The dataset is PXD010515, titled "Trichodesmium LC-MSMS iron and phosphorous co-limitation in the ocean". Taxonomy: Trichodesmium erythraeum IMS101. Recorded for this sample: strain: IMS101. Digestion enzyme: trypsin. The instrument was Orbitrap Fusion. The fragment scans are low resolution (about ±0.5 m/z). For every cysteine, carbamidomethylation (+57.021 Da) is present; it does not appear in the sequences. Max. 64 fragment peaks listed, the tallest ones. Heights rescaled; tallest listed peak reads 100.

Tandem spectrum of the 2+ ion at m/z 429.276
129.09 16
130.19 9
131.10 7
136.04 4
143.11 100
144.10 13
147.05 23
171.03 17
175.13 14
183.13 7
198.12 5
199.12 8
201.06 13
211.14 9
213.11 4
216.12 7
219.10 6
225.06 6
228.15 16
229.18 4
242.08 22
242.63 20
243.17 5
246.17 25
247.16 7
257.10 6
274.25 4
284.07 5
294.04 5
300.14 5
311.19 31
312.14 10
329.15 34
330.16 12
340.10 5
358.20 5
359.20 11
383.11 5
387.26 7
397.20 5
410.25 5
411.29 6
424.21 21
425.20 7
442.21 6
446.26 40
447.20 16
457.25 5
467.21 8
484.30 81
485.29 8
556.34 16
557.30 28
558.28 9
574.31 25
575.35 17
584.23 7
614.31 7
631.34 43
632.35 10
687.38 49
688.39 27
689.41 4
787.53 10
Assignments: 129.09 (y1-H2O), 143.11 (a2), 147.05 (y1), 171.03 (b2), 228.15 (y2-H2O), 246.17 (y2), 284.07 (b3), 359.20 (y3), 446.26 (y4), 447.20 (y4 M+1), 556.34 (y5-H2O), 557.30 (y5-NH3), 558.28 (y5-NH3 M+1), 574.31 (y5), 687.38 (y6), 688.39 (y6 M+1)
Possible identities:
- GLLQSIVK (0.99)
Mods: none; Intensity explained: 43%; Backbone bonds with an ion: 6 of 7; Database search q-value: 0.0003